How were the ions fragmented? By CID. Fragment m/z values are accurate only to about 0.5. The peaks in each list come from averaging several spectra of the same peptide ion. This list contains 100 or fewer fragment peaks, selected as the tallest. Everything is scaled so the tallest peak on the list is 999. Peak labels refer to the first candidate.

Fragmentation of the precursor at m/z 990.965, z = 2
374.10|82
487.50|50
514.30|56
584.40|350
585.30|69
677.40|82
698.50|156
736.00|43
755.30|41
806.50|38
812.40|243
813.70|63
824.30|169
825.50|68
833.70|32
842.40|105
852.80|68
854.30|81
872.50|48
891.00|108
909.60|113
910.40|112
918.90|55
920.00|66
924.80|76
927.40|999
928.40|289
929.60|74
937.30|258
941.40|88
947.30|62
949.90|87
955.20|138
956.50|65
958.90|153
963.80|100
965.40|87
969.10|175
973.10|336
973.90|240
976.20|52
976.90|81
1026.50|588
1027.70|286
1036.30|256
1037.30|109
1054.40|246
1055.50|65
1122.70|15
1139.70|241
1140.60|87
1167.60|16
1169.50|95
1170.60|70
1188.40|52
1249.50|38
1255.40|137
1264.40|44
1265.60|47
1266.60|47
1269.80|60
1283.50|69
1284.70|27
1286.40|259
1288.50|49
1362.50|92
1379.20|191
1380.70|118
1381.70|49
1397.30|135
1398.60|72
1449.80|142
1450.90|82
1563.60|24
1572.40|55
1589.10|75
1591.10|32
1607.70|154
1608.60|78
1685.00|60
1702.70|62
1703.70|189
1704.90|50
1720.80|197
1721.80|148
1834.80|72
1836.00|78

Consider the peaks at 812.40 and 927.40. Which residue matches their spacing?
Gap: 115.00 | Match: aspartate (D) | Residue mass: 115.03

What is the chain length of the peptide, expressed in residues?
The peptide has 17 residues.

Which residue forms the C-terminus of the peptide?
That is lysine (K).

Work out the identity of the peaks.
374.10  y3
487.50  y4
584.40  y5
698.50  y6
812.40  y7
927.40  y8
1026.50  y9
1139.70  y10
1449.80  y12
891.00  y15²⁺
842.40  b7
955.20  b8
1054.40  b9
1169.50  b10
1283.50  b11
1397.30  b12
1607.70  b14
1720.80  b15
1122.70  y10-NH3
677.40  b6-H2O
824.30  b7-H2O
937.30  b8-H2O
1036.30  b9-H2O
1265.60  b11-H2O
1266.60  b11-NH3
1702.70  b15-H2O
1703.70  b15-NH3
585.30  y5 M+1
928.40  y8 M+1
1027.70  y9 M+1
1037.30  b9-H2O M+1
1055.50  b9 M+1
1140.60  y10 M+1
1170.60  b10 M+1
1284.70  b11 M+1
1450.90  y12 M+1
1608.60  b14 M+1
1721.80  b15 M+1

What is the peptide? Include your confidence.
EASDEYM[+15.9949]IVDNNPLLNK, 0.99

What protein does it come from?
Transport protein particle subunit trs31 (trs31, Q9P7N9), residues 127 to 143.